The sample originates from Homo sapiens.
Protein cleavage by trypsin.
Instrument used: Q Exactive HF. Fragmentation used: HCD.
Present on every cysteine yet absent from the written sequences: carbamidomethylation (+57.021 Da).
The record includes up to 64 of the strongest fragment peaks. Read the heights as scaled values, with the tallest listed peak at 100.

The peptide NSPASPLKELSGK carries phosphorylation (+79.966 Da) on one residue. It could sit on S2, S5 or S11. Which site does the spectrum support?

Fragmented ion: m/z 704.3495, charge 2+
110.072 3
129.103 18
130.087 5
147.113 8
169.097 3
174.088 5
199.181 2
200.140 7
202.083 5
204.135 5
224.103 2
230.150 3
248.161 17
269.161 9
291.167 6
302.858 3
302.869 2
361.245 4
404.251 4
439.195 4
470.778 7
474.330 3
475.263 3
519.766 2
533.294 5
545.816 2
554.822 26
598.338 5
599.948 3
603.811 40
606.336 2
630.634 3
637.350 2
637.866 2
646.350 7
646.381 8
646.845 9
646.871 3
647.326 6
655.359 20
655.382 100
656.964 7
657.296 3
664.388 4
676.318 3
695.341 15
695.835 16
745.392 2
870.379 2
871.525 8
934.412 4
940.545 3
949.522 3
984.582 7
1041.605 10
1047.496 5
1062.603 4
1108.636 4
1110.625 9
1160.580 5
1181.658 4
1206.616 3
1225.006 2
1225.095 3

The ion evidence from b2 at 202.083, y11^2 at 603.811 and y11 at 1206.616 matches a modified S5 and not a modification on S2. Ion(s) y3 at 291.167, y5 at 533.294 and y8 at 871.525: match for S5, no match for S11. It sits on S5: NSPAS[+79.9663]PLKELSGK.

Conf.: firm, 99%
Annotated peaks: 147.113 y1 +K, 204.135 y2 +G, 291.167 y3 +S, 404.251 y4 +L, 533.294 y5 +E, 871.525 y8 +PLK, 519.766 y9^2 +S[+79.9663], 1206.616 y11 +PA, 603.811 y11^2, 647.326 y12^2 +S, 202.083 b2 +NS, 129.103 y1-H2O, 130.087 y1-NH3, 940.545 y9-H3PO4, 470.778 y9-H3PO4^2, 1108.636 y11-H3PO4, 554.822 y11-H3PO4^2, 598.338 y12-H3PO4^2, 439.195 b5-H3PO4, 174.088 a2, 655.359 parent-H3PO4^2, 695.341 parent-H2O^2, 695.835 parent-NH3^2, 169.097 internal-PA